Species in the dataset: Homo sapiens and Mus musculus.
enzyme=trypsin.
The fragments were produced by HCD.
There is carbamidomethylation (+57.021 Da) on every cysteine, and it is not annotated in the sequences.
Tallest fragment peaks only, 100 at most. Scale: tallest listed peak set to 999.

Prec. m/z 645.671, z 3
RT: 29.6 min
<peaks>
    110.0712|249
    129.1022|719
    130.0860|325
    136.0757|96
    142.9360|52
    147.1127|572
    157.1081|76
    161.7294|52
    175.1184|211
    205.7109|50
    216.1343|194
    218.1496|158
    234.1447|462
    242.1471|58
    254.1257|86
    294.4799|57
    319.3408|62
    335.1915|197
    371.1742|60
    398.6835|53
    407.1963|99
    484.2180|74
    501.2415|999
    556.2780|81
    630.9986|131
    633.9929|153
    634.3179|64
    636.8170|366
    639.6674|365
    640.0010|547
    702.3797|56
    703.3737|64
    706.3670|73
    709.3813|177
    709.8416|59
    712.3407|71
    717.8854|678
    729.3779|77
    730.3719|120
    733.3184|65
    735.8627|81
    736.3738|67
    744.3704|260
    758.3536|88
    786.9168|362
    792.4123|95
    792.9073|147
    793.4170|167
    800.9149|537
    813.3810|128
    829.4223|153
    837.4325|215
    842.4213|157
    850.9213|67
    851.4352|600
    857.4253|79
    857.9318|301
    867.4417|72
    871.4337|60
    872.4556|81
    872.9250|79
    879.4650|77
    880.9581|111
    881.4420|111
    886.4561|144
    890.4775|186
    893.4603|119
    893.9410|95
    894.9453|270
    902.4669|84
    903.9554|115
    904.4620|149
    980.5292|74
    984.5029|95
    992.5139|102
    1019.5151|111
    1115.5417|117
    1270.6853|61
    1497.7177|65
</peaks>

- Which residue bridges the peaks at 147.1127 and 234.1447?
  The observed gap, 87.0320, agrees with the residue mass of serine (S), 87.0320.

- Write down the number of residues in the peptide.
  It contains 17 residues.

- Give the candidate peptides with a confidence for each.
    RTQDPNTIFRGNSLTSK | 99%

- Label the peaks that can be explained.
  y1-H2O (129.1022); y1-NH3 (130.0860); y1 (147.1127); y2-H2O (216.1343); y2 (234.1447); y3 (335.1915); b7-NH3++ (398.6835); b7++ (407.1963); b4-NH3 (484.2180); b4 (501.2415); precursor-H2O+++ (639.6674); precursor-NH3+++ (640.0010); y7 (706.3670); y13-NH3++ (709.3813); b6 (712.3407); y13++ (717.8854); b13-NH3++ (735.8627); b13++ (744.3704); b14++ (800.9149); b7 (813.3810); b15-H2O++ (842.4213); b15++ (851.4352); y16-H2O++ (880.9581); y16-NH3++ (881.4420); b16++ (894.9453); y9-NH3 (992.5139)

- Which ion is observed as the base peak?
  Peak at m/z 501.2415, assigned b4: the first 4 residues (RTQD), charge 1+.

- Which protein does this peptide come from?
  Ras GTPase-activating protein 3 (Rasa3, Q60790, Mus musculus), residues 362 to 378.